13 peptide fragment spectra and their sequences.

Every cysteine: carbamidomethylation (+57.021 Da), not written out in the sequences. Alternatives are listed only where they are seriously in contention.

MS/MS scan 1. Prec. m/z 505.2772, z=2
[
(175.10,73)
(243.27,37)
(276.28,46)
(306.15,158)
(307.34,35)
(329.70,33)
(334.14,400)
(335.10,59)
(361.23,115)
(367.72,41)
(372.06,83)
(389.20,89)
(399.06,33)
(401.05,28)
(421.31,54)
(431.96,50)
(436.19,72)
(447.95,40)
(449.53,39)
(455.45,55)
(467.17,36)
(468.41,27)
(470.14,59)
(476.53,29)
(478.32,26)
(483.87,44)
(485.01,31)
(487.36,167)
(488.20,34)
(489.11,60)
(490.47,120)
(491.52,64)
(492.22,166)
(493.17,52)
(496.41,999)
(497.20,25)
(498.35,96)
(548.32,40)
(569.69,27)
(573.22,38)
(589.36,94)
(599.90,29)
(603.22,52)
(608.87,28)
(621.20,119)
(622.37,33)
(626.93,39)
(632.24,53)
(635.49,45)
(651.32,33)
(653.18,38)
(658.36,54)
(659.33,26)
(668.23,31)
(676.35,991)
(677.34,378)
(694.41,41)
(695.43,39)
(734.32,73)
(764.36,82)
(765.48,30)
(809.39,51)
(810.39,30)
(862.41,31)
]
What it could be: {"FWSSLLTR": 0.99}
Annotated peaks: 175.10 [y1], 276.28 [y2], 389.20 [y3], 589.36 [y5], 676.35 [y6], 862.41 [y7], 334.14 [b2], 621.20 [b5], 734.32 [b6], 658.36 [y6-H2O], 603.22 [b5-H2O], 306.15 [a2], 496.41 [precursor-H2O²⁺], 622.37 [b5 M+1], 677.34 [y6 M+1]

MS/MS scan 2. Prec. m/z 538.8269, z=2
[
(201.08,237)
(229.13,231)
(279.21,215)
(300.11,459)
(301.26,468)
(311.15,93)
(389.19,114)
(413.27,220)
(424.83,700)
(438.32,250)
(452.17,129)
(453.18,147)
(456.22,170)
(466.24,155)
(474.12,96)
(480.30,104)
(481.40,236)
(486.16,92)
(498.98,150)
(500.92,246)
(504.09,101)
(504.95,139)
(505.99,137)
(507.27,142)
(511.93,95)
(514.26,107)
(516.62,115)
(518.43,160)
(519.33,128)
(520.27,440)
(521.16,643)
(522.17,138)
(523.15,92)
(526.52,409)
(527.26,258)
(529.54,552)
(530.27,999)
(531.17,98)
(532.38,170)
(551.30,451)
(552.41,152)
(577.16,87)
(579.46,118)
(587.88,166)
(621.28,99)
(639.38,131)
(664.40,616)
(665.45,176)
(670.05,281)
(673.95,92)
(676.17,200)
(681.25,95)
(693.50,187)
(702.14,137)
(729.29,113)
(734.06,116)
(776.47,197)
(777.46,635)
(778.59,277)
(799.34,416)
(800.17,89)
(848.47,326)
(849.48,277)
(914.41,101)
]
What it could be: {"DLALIIHGPK": 0.99}
Annotated peaks: 301.26 [y3], 438.32 [y4], 551.30 [y5], 664.40 [y6], 777.46 [y7], 848.47 [y8], 424.83 [y8²⁺], 481.40 [y9²⁺], 229.13 [b2], 300.11 [b3], 413.27 [b4], 639.38 [b6], 776.47 [b7], 201.08 [a2], 529.54 [precursor-H2O²⁺], 552.41 [y5 M+1], 665.45 [y6 M+1], 778.59 [y7 M+1]

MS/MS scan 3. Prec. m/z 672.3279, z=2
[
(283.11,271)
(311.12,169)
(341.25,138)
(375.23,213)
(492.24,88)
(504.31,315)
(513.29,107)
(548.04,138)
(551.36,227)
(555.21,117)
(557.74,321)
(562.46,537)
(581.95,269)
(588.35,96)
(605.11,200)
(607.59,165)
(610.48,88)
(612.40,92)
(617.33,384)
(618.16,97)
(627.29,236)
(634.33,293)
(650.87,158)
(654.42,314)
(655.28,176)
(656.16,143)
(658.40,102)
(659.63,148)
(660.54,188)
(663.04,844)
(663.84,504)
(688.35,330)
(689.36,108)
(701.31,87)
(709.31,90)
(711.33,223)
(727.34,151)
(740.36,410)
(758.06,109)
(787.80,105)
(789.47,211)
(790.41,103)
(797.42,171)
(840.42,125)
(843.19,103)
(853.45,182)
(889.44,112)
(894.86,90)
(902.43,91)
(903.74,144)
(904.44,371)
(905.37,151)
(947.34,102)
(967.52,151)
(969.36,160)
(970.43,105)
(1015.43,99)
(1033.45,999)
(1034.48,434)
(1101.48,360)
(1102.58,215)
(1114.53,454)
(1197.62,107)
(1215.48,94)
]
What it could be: {"FYEDTALESIR": 0.99}
Annotated peaks: 375.23 [y3], 504.31 [y4], 617.33 [y5], 688.35 [y6], 789.47 [y7], 904.44 [y8], 1033.45 [y9], 311.12 [b2], 555.21 [b4], 727.34 [b6], 840.42 [b7], 969.36 [b8], 1015.43 [y9-H2O], 709.31 [b6-H2O], 283.11 [a2], 663.04 [precursor-H2O²⁺], 618.16 [y5 M+1], 689.36 [y6 M+1], 790.41 [y7 M+1], 905.37 [y8 M+1], 970.43 [b8 M+1], 1034.48 [y9 M+1]

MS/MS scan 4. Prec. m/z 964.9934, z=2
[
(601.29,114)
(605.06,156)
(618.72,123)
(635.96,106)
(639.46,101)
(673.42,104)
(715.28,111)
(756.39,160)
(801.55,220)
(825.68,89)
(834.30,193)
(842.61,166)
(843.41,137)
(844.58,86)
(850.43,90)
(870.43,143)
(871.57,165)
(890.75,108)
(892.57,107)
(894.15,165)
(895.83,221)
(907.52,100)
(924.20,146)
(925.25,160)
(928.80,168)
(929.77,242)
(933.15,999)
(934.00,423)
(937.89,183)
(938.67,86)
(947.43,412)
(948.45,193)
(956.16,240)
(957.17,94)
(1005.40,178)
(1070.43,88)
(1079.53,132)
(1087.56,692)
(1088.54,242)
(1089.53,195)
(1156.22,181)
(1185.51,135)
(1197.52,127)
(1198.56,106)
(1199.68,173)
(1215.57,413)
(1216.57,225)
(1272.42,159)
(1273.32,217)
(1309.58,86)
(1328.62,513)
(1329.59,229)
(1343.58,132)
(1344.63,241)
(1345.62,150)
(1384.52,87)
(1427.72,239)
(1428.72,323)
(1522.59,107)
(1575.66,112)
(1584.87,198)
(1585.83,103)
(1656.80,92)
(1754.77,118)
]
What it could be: {"M(ox)PTGVVLQGEDIQEAAVR": 0.90}
Annotated peaks: 673.42 [y6], 1087.56 [y10], 1215.57 [y11], 1328.62 [y12], 1427.72 [y13], 601.29 [b6], 1384.52 [b13], 1584.87 [b15], 1754.77 [b17], 956.16 [precursor-H2O²⁺], 1088.54 [y10 M+1], 1216.57 [y11 M+1], 1329.59 [y12 M+1], 1585.83 [b15 M+1]

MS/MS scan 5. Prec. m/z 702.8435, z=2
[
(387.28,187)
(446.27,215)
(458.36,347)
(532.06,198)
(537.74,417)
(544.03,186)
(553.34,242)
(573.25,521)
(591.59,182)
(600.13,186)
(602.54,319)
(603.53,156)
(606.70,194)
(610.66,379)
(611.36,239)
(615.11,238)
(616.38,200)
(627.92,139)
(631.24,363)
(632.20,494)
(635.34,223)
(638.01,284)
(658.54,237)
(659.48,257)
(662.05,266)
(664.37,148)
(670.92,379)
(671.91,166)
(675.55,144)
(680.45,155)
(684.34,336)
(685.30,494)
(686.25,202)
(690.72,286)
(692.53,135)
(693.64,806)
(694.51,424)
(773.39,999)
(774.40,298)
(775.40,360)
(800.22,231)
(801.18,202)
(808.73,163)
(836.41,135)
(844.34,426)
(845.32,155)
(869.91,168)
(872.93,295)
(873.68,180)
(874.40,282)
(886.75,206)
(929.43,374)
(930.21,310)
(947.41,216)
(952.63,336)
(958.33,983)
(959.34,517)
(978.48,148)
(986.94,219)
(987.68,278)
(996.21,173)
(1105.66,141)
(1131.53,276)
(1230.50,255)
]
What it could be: {"ALDM(ox)NAAEDAIVR": 0.99}
Annotated peaks: 458.36 [y4], 573.25 [y5], 773.39 [y7], 844.34 [y8], 958.33 [y9], 553.34 [y10²⁺], 610.66 [y11²⁺], 632.20 [b6], 947.41 [b9], 1131.53 [b11], 1230.50 [b12], 615.11 [b6-NH3], 387.28 [y3 or y7²⁺], 685.30 [y6-NH3 or b7-H2O], 693.64 [precursor-H2O²⁺], 774.40 [y7 M+1], 845.32 [y8 M+1], 959.34 [y9 M+1]

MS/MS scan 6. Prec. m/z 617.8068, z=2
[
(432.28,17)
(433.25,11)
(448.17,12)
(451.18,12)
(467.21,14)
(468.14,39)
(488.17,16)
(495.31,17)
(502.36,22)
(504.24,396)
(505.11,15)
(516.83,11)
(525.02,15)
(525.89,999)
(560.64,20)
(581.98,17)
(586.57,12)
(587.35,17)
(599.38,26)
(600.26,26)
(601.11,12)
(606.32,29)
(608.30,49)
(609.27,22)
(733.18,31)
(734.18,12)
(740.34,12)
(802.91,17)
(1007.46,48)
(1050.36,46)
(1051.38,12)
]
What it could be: {"ALPGYLGDDASR": 0.90}
Annotated peaks: 733.18 [y7], 1050.36 [y10], 525.89 [y10²⁺], 502.36 [b5], 468.14 [y9-H2O²⁺], 734.18 [y7 M+1], 1051.38 [y10 M+1]

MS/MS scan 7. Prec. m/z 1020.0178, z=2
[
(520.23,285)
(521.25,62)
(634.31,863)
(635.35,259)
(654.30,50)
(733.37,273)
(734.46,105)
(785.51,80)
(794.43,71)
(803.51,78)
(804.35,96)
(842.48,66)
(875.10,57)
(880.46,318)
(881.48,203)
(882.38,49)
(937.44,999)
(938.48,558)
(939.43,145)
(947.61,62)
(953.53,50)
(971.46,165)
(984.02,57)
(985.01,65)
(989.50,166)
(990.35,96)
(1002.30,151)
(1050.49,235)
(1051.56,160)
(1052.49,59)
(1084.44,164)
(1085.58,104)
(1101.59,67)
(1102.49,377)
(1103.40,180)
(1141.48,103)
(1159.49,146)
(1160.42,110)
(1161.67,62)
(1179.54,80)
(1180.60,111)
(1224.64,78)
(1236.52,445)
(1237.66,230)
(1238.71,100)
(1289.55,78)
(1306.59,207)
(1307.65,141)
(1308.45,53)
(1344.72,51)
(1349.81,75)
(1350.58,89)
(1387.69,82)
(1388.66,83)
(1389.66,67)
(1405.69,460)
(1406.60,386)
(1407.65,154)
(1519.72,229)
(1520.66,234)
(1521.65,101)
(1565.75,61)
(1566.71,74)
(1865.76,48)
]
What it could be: {"SALAMSELGEIGFVNPTFR": 0.99}
Annotated peaks: 520.23 [y4], 634.31 [y5], 733.37 [y6], 880.46 [y7], 937.44 [y8], 1050.49 [y9], 1179.54 [y10], 1236.52 [y11], 1349.81 [y12], 1565.75 [y14], 803.51 [b8], 989.50 [b10], 1102.49 [b11], 1159.49 [b12], 1306.59 [b13], 1405.69 [b14], 1519.72 [b15], 842.48 [b9-H2O], 971.46 [b10-H2O], 1084.44 [b11-H2O], 1141.48 [b12-H2O], 1289.55 [b13-NH3], 1387.69 [b14-H2O], 521.25 [y4 M+1], 635.35 [y5 M+1], 734.46 [y6 M+1], 881.48 [y7 M+1], 938.48 [y8 M+1], 990.35 [b10 M+1], 1051.56 [y9 M+1], 1085.58 [b11-H2O M+1], 1103.40 [b11 M+1], 1160.42 [b12 M+1], 1237.66 [y11 M+1], 1307.65 [b13 M+1], 1406.60 [b14 M+1], 1520.66 [b15 M+1], 1566.71 [y14 M+1]

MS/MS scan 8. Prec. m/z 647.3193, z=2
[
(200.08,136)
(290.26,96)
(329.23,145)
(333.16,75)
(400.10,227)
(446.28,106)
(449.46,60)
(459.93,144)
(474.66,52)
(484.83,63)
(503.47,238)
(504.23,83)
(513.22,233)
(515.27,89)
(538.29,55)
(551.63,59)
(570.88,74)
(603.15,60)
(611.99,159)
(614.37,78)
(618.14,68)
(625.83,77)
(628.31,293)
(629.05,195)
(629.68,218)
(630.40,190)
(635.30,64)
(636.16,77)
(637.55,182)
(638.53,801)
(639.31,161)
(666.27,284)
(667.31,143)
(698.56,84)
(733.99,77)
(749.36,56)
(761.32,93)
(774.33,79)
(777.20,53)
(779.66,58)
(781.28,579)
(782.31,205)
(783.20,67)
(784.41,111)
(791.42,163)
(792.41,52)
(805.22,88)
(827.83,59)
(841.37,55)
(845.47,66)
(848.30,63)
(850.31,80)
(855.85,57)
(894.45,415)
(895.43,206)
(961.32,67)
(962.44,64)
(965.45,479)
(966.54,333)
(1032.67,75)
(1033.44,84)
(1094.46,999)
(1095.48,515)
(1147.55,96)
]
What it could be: {"AQEAIDYGLADK": 0.99}
Annotated peaks: 333.16 [y3], 446.28 [y4], 666.27 [y6], 781.28 [y7], 894.45 [y8], 965.45 [y9], 1094.46 [y10], 611.99 [y11²⁺], 200.08 [b2], 329.23 [b3], 400.10 [b4], 513.22 [b5], 628.31 [b6], 791.42 [b7], 848.30 [b8], 961.32 [b9], 1147.55 [b11], 774.33 [b7-NH3], 638.53 [precursor-H2O²⁺], 667.31 [y6 M+1], 782.31 [y7 M+1], 792.41 [b7 M+1], 895.43 [y8 M+1], 966.54 [y9 M+1], 1095.48 [y10 M+1]

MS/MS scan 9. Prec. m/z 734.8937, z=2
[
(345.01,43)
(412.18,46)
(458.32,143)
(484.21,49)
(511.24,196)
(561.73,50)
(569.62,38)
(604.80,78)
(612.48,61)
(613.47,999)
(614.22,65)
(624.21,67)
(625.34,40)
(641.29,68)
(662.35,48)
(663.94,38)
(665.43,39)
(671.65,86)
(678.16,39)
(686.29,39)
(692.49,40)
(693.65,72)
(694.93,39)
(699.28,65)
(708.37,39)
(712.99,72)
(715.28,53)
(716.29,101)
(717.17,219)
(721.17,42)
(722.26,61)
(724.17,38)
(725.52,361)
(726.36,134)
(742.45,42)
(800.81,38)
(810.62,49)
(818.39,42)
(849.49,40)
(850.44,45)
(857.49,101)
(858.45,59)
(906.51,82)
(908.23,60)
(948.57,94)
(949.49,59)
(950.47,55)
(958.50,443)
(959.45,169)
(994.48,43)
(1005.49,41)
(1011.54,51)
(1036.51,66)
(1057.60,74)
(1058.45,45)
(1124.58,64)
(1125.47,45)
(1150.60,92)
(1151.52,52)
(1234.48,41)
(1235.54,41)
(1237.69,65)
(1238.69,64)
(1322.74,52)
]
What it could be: {"GGEPAVTDANVILGR": 0.99}
Annotated peaks: 458.32 [y4], 742.45 [y7], 857.49 [y8], 958.50 [y9], 1057.60 [y10], 613.47 [y12²⁺], 412.18 [b5], 511.24 [b6], 1011.54 [b11], 1124.58 [b12], 1237.69 [b13], 994.48 [b11-NH3], 858.45 [y8 M+1], 959.45 [y9 M+1], 1058.45 [y10 M+1], 1125.47 [b12 M+1]

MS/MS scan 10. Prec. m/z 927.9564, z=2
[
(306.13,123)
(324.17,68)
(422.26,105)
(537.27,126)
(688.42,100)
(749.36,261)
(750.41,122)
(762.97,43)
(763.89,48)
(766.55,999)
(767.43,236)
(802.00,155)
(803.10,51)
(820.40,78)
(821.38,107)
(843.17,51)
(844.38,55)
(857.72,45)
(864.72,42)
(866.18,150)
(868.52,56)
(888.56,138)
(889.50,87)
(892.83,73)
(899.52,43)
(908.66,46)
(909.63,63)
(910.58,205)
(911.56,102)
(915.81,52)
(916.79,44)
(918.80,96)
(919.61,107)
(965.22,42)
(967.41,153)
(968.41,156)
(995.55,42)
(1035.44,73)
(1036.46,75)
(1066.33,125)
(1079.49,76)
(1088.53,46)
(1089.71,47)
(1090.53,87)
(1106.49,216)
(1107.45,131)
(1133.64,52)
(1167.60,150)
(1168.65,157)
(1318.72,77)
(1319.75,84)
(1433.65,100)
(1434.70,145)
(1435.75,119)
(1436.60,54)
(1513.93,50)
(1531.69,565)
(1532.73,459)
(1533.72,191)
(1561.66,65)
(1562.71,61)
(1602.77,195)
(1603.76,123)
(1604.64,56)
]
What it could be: {"HDAPPGLTVFAPDDGAFK": 0.99}
Annotated peaks: 422.26 [y4], 537.27 [y5], 749.36 [y7], 820.40 [y8], 967.41 [y9], 1167.60 [y11], 1434.70 [y14], 1531.69 [y15], 766.55 [y15²⁺], 1602.77 [y16], 802.00 [y16²⁺], 324.17 [b3], 688.42 [b7], 888.56 [b9], 1035.44 [b10], 1106.49 [b11], 1318.72 [b13], 1433.65 [b14], 1561.66 [b16], 306.13 [b3-H2O], 1088.53 [b11-H2O], 918.80 [precursor-H2O²⁺], 750.41 [y7 M+1], 889.50 [b9 M+1], 1107.45 [b11 M+1], 1435.75 [y14 M+1], 1532.73 [y15 M+1], 1562.71 [b16 M+1], 1603.76 [y16 M+1]

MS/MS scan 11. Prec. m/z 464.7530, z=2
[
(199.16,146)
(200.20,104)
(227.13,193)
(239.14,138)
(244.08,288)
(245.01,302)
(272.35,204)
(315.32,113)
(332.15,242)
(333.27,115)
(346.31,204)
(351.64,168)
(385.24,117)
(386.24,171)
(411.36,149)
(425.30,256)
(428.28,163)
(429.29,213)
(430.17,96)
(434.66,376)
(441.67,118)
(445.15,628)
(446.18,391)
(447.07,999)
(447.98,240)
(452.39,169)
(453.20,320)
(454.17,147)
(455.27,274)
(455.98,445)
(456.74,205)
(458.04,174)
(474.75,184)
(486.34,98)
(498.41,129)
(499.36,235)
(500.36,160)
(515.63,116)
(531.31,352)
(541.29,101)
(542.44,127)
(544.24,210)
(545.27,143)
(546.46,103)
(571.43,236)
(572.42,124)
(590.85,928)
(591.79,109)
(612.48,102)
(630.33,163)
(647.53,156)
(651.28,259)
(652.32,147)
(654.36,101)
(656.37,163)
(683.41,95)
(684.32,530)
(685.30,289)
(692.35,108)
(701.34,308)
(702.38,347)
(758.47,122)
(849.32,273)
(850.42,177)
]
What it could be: {"DELDVIPK": 0.90}
Annotated peaks: 244.08 [y2], 571.43 [y5], 684.32 [y6], 245.01 [b2], 227.13 [y2-NH3 or b2-H2O], 455.98 [precursor-H2O²⁺]

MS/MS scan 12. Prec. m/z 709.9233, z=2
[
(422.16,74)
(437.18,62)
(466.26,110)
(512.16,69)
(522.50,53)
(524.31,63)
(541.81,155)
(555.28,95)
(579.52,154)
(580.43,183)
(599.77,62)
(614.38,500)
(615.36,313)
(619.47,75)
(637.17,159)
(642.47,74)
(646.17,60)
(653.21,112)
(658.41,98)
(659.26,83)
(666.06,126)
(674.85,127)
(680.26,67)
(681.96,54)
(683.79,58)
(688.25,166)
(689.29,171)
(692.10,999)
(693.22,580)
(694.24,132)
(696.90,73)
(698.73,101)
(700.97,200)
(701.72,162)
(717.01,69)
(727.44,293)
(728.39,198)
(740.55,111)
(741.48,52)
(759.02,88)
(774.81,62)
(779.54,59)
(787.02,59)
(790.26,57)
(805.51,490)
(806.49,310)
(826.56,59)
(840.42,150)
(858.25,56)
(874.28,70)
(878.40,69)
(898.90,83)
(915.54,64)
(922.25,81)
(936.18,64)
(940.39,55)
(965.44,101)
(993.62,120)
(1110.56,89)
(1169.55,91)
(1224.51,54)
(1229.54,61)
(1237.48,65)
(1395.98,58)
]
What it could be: {"(pyro)-QLLQILLPVDQR": 0.90}
Annotated peaks: 614.38 [y5], 727.44 [y6], 840.42 [y7], 541.81 [y9²⁺], 466.26 [b4], 579.52 [b5], 805.51 [b7], 700.97 [precursor-H2O²⁺], 806.49 [b7 M+1]

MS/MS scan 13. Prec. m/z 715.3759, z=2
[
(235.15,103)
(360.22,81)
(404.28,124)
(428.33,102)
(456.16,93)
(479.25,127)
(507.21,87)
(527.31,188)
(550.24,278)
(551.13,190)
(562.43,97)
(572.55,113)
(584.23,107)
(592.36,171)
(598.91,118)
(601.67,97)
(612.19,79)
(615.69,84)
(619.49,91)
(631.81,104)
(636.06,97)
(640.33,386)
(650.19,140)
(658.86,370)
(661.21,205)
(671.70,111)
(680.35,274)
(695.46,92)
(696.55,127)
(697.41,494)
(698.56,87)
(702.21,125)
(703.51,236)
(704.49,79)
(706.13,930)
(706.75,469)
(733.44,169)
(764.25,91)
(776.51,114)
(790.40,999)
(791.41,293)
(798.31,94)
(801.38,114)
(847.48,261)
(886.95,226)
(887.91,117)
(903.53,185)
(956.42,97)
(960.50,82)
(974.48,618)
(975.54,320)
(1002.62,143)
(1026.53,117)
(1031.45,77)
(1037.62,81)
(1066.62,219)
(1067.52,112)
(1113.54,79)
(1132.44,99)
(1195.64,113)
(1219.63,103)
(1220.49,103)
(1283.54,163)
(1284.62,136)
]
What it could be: {"LPSGTPLQEFGQR": 0.99}
Annotated peaks: 360.22 [y3], 507.21 [y4], 636.06 [y5], 764.25 [y6], 974.48 [y8], 1132.44 [y10], 1219.63 [y11], 658.86 [y12²⁺], 456.16 [b5], 776.51 [b8-H2O], 428.33 [a5], 706.13 [precursor-H2O²⁺], 975.54 [y8 M+1]

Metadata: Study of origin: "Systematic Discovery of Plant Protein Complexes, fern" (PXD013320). Organism of origin: Ceratopteris richardii. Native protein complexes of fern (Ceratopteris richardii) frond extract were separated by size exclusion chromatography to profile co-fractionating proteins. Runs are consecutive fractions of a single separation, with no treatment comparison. Enzyme: trypsin. Analysis was carried out on Orbitrap Fusion. Fragment masses are of low resolution, good to about 0.5 m/z.